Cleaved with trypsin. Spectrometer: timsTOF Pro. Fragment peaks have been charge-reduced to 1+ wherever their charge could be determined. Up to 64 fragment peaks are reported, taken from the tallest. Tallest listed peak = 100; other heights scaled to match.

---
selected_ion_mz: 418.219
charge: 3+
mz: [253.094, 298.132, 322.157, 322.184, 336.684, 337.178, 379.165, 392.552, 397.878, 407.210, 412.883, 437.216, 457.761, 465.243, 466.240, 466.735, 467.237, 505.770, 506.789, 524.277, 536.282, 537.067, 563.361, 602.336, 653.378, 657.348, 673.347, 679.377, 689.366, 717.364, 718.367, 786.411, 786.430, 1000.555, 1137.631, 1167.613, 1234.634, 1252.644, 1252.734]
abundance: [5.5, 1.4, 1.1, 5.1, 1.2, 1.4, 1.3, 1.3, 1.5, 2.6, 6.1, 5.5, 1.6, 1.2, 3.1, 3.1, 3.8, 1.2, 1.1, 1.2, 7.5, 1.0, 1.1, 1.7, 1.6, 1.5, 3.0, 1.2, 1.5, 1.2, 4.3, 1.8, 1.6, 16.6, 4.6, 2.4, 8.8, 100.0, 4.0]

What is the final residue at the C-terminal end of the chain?
Residue: arginine (R).

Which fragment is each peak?
b2 at 253.094 | y2 at 322.184 | y5^2+ at 337.178 | y3 at 437.216 | b7^2+ at 466.240 | b3 at 467.237 | y4 at 536.282 | y5 at 673.347 | b5 at 717.364 | y6 at 786.430 | y7 at 1000.555 | y8 at 1137.631 | p at 1252.644

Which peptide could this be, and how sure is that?
DHK(+86.04)LHVDFR, 0.90

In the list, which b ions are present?
b2, b3, b5 and b7.